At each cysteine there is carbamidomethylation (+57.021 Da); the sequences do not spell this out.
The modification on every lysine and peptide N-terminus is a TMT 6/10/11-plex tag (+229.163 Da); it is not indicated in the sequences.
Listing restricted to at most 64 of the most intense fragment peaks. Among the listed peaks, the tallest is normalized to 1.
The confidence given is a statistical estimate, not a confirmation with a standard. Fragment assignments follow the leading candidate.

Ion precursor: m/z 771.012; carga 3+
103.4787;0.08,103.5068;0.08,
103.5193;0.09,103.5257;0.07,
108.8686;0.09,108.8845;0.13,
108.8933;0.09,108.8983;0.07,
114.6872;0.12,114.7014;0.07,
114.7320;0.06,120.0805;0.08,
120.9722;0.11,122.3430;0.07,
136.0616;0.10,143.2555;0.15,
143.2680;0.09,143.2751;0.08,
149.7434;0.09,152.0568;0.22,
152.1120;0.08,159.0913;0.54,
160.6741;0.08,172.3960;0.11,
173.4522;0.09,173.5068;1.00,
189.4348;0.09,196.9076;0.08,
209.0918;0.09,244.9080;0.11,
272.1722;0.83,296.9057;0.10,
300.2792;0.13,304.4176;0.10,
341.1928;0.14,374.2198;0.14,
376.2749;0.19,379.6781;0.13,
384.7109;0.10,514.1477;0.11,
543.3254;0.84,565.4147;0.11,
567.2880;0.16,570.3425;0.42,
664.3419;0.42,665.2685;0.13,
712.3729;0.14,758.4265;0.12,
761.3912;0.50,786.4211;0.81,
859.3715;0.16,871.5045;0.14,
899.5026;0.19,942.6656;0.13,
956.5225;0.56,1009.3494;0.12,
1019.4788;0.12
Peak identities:
159.0913  W immonium
272.1722  y2
341.1928  y3-98
374.2198  b2
567.2880  y5-98
570.3425  b4
664.3419  y6-98
665.2685  y5
758.4265  a6
761.3912  y7-98
786.4211  b6
859.3715  y7
871.5045  a7
899.5026  b7
956.5225  b8
Sequence: GSPVSEIGWET(ph)PPPES(ph)PR
How sure: near certain, 99%
Other possibilities: nothing close
Modifications: phosphorylation on T11 and phosphorylation on S16
Cleavages seen: 8 of 17
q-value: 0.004
Taxon: Homo sapiens
Order taken from the database: G1-S2, P3-V4, S5-E6, W9-T11, P14-S16, P17-R18

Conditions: Source organism: Homo sapiens. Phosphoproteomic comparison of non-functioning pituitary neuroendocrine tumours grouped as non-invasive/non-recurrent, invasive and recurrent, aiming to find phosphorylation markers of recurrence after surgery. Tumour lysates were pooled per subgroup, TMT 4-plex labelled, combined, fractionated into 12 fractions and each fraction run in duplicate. Conditions of this sample: material: pituitary tumour tissue; clinical group: non-functioning pituitary tumour; extract: TiO2 phosphopeptide enrichment; tmt channels: non-invasive/non-recurrent (126), invasive (127, 129), recurrent (130); fraction: bRPLC fraction 6. The peptides result from digestion with trypsin. Instrument and fragmentation method: LTQ Orbitrap, HCD.